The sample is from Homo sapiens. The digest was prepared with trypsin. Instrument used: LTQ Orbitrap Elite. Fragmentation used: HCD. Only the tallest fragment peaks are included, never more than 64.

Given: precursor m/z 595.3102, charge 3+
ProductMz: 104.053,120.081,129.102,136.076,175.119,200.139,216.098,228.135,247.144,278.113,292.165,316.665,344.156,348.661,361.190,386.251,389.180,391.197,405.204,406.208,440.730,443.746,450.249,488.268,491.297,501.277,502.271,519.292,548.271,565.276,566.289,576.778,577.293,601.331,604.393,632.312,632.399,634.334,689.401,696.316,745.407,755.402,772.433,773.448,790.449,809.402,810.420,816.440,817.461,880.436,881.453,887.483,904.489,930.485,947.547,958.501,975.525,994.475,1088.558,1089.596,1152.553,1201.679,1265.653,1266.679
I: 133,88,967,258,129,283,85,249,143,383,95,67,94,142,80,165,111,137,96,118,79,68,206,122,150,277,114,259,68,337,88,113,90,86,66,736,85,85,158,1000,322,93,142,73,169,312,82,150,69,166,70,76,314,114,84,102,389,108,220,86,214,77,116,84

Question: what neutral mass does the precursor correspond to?
1782.909 Da, the result of (m/z minus 1.00728) times 3.

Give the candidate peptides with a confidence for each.
KYNILGTNAIMDKM[+15.9949]R (confidence 0.99)

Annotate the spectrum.
104.053: immonium M | 136.076: immonium Y | 175.119: y1 | 200.139: internal NI-CO | 216.098: internal TN | 228.135: internal NI | 278.113: internal YN | 292.165: b2 | 316.665: y5-CH4SO^2+ | 344.156: internal GTNA | 348.661: y5^2+ | 386.251: y3-CH4SO | 389.180: b3-NH3 | 391.197: internal YNI | 405.204: y6^2+ | 406.208: b3 | 443.746: b8-H2O^2+ | 450.249: y3 | 488.268: b9^2+ | 491.297: a4 | 501.277: b4-H2O | 502.271: b4-NH3 | 519.292: b4 | 548.271: y9^2+ | 565.276: y4 | 576.778: y10^2+ | 601.331: b11-H2O^2+ | 689.401: b6 | 696.316: y5 | 745.407: y6-CH4SO | 772.433: b7-H2O | 790.449: b7 | 809.402: y6 | 816.440: y7-CH4SO | 880.436: y7 | 904.489: b8 | 930.485: y8-CH4SO | 958.501: b9-NH3 | 975.525: b9 | 994.475: y8 | 1088.558: y10-CH4SO | 1152.553: y10

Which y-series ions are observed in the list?
y1, y3, y4, y5, y6, y7, y8, y9 and y10.

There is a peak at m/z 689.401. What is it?
The ion b6 accounts for m/z 689.401: the first 6 residues (KYNILG), charge 1+.